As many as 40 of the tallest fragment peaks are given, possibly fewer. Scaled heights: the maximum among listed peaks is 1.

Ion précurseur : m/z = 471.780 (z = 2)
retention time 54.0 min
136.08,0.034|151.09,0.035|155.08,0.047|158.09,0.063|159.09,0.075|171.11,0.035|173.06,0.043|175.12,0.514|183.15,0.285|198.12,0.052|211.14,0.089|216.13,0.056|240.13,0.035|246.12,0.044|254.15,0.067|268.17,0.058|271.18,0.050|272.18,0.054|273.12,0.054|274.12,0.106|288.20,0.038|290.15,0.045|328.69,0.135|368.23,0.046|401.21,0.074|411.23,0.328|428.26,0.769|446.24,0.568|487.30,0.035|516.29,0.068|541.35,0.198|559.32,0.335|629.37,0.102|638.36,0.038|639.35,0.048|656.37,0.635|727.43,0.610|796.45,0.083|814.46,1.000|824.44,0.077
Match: KSWIPGVR
P(correct): 0.99
Lower-ranked matches: none
PTMs: none; From protein: Chlorophyll a-b binding protein, chloroplastic (KK1_022955, A0A151T0M7); Observed mass: 941.545 Da
Annotated peaks: 814.46 (y7) | 428.26 (y4) | 727.43 (y6) | 175.12 (y1) | 411.23 (y4-NH3) | 183.15 (int. IP-CO) | 541.35 (y5) | 274.12 (int. SW) | 211.14 (int. IP) | 796.45 (y7-H2O) | 159.09 (W immonium) | 254.15 (int. PGV) | 158.09 (y1-NH3) | 268.17 (int. IPG) | 216.13 (b2) | 198.12 (b2-H2O) | 271.18 (y5^2) | 155.08 (int. PG) | 246.12 (int. SW-CO)

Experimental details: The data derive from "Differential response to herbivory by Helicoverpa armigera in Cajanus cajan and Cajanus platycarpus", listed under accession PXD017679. Species: Cajanus cajan. Sample details: material: leaf. The proteins underwent trypsin digestion. Acquisition instrument: Q Exactive HF.